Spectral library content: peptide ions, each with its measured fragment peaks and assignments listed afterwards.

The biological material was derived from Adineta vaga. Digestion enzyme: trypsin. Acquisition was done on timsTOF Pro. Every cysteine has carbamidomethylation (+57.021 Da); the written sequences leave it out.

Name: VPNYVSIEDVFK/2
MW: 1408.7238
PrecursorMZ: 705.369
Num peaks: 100
212.106 9
213.102 2
235.144 5 int(YV-CO)
263.138 3 int(YV)
283.181 3 a3
284.122 3
286.180 3
288.202 3
311.170 16 b3
312.154 3
322.184 3
332.159 3 int(YVS-H2O)
345.148 3
347.174 3
350.170 3 int(YVS)
357.152 4
361.159 3
375.168 51 int(PNY)
376.184 4
377.183 5 int(NYV)
393.250 6 y3
426.195 3
429.178 3
429.217 7
431.189 2
445.195 6 int(SIED)
446.242 24 a4
447.192 3
457.235 3
459.216 4
474.237 57 b4
491.732 3
508.261 3
508.281 12 y4
514.271 3
516.234 3
526.248 5
527.236 3
528.286 8
531.285 3
539.211 2
542.249 3
544.248 5
544.263 9
545.310 13 a5
558.218 3
560.271 4
561.267 6 int(PNYVS)
563.284 3
573.307 5 b5
575.283 3
590.277 3
599.291 3
607.806 4
625.319 8
629.343 4
635.314 3
637.316 30 y5
643.329 9
646.362 3
647.333 17
647.825 10
655.836 83 y11²⁺
660.338 12 b6
674.352 4 int(PNYVSI)
675.358 4
691.342 4
697.357 7
707.324 7
708.345 5
719.309 2
750.354 3
750.402 27 y6
756.374 3
757.439 3
759.375 2
762.396 3
773.435 3
819.429 3 y7-H2O
821.372 5
837.437 100 y7
837.476 4
876.455 3
903.483 4
906.495 3
918.421 13
920.431 6
936.506 56 y8
1017.489 9 b9
1019.473 4
1019.488 4
1023.490 3
1099.545 5 b10-NH3
1099.571 21 y9
1101.549 3
1147.557 3
1179.576 4
1213.614 23 y10
1225.583 4
1341.672 3
How sure: 99%

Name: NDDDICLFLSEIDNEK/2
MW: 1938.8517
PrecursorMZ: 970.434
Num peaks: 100
212.053 3
311.066 4
328.077 4 b3-NH3
346.087 5 int(DDD)
390.198 12 y3
421.190 6 int(CLF)
442.120 6 b4-H2O
443.107 13 b4-NH3
460.131 100 b4
477.253 3
480.247 3
502.232 4 int(DICL)
505.226 31 y4
510.181 5
523.256 8
528.191 15
534.274 5 int(ICLF)
545.220 26 a5
555.204 3 b5-H2O
556.191 6 b5-NH3
556.211 6
566.337 3
568.263 4
573.214 62 b5
591.244 4
603.135 5
605.333 5
607.209 4
617.259 3
618.307 28 y5
619.205 3
624.227 3
625.222 6
642.249 4
670.272 3
685.334 3
688.222 4
688.269 4
689.284 3
698.212 4
699.203 5
701.329 3
703.277 3
705.250 7 a6
707.259 3
711.826 49
712.316 3
715.230 8 b6-H2O
716.222 15 b6-NH3
732.290 5
733.244 40 b6
736.252 3
738.310 3
739.301 3
747.350 36 y6
755.315 7
769.344 8
801.370 5
811.290 3
818.334 11 a7
818.365 6
823.378 3
828.330 7
829.305 11 b7-NH3
832.963 6
834.382 71 y7
842.876 6
846.328 31 b7
863.298 3
870.524 4
871.410 5
880.317 5
880.359 3
900.087 10
905.492 4
919.398 4
934.439 3
947.466 56 y8
958.410 3
961.925 4 prec-NH3²⁺
962.404 3
962.427 8 prec-NH3²⁺ 13C
965.397 5 a8
972.421 4
976.371 15 b8-NH3
993.392 26 b8
1076.529 4 y9-H2O
1089.456 11 b9-NH3
1094.535 54 y9
1097.562 3
1106.482 7 b9
1107.478 8 b9 13C
1157.041 3
1175.078 4
1190.611 3
1194.526 4
1207.618 28 y10
1367.655 22 y11
1368.630 7
1422.644 5
How sure: 99%

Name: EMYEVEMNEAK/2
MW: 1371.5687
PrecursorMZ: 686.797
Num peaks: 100
201.122 3 y2-NH3
227.067 2
228.099 2
233.095 11 a2
243.081 4 b2-H2O
261.090 9 b2
263.086 3
265.119 4 int(YE-CO)
288.204 18
289.212 3
293.114 22 int(YE)
315.133 2
329.180 3 y3-H2O
340.148 2
347.193 2 y3
348.138 3
375.135 3 int(EMN)
378.150 6
392.182 7 int(YEV)
406.146 22 b3-H2O
424.155 10 b3
444.209 5 y4-NH3
446.173 3 int(MNEA)
461.237 23 y4
476.186 2
481.243 2
486.164 3
486.727 2
503.231 2
504.180 6 int(EMNE)
507.192 5
521.227 6 int(YEVE)
525.207 3
530.193 4
535.188 24 b4-H2O
537.764 2
547.745 3 y9-H2O²⁺
548.242 7 y9-NH3²⁺
553.196 14 b4
556.753 9 y9²⁺
566.267 2
575.215 4
575.253 3 y5-NH3
575.288 2
587.812 2
588.253 2
592.279 41 y5
594.274 11
600.286 2
603.247 8
608.793 3
621.826 4
625.275 4
630.400 3
634.258 5 b5-H2O
643.401 4
647.317 4
647.814 5
649.233 2
652.264 6 b5
653.257 2
655.321 2
656.324 14
656.349 2
656.814 9
656.837 2
658.280 2
664.330 4
665.325 8
669.334 4
672.871 3
673.348 2
676.340 2
677.342 6
677.845 10
678.344 20
679.286 2
703.303 13 y6-H2O
721.319 90 y6
732.284 5
749.281 2
763.299 5 b6-H2O
766.309 2
774.413 2
793.460 2
802.380 3 y7-H2O
817.468 8
820.386 100 y7
828.494 3
859.332 2
867.379 2
871.397 2
931.420 12 y8-H2O
933.394 2
933.435 2
949.431 68 y8
1076.466 2
1084.491 10
1085.498 11
1112.491 42 y9
How sure: 99%

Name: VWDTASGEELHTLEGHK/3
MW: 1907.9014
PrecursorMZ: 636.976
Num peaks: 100
258.162 15 a2
286.156 9 b2
287.155 3
302.111 4
303.116 6
341.195 11 y3
385.155 3
391.756 3
401.183 10 b3
402.716 5
414.164 3
416.750 3
459.253 3 y8-NH3²⁺
462.705 3
467.757 4 y8²⁺
470.240 16 y4
473.299 3
474.186 4
485.908 3
502.227 3 b4
517.235 3
528.247 3
529.613 5
532.278 5 y9²⁺
535.926 3
572.754 4
583.324 13 y5
592.268 3
592.941 12
596.800 5 y10²⁺
597.785 3
597.948 8
598.278 20
598.934 3
599.629 6
601.270 3
603.947 3
604.317 3
616.294 4
616.308 4 y11-H2O²⁺
618.297 3
623.038 3
625.312 11 y11²⁺
630.619 3
630.973 5 prec-H2O³⁺
631.005 3
632.645 3
632.658 6
646.854 3
653.291 6
658.819 3
659.826 9 y12-H2O²⁺
660.319 7 y12-NH3²⁺
668.832 28 y12²⁺
684.369 33 y6
689.311 4
695.847 5
704.347 18 y13²⁺
704.850 20 y13²⁺ 13C
705.366 5
725.857 3
739.330 6
745.866 5 y14-H2O²⁺
746.369 5 y14-NH3²⁺
749.854 3
754.873 46 y14²⁺
755.890 3
759.961 5
786.331 4
793.377 3
793.912 4
794.405 5
794.874 3
803.377 26 y15-H2O²⁺
803.882 28 y15-NH3²⁺
812.386 100 y15²⁺
818.870 3
819.388 3
821.427 39 y7
834.430 4
841.485 4
843.371 3
843.943 4
867.416 3
883.970 5
888.416 3
892.412 4
896.425 9 y16-H2O²⁺
896.919 13 y16-NH3²⁺
905.423 25 y16²⁺
922.577 3
934.512 5 y8
940.409 4
990.426 3
990.444 4
1041.454 4
1064.539 4
1065.556 4
1249.627 5 y11
1338.649 3
How sure: 99%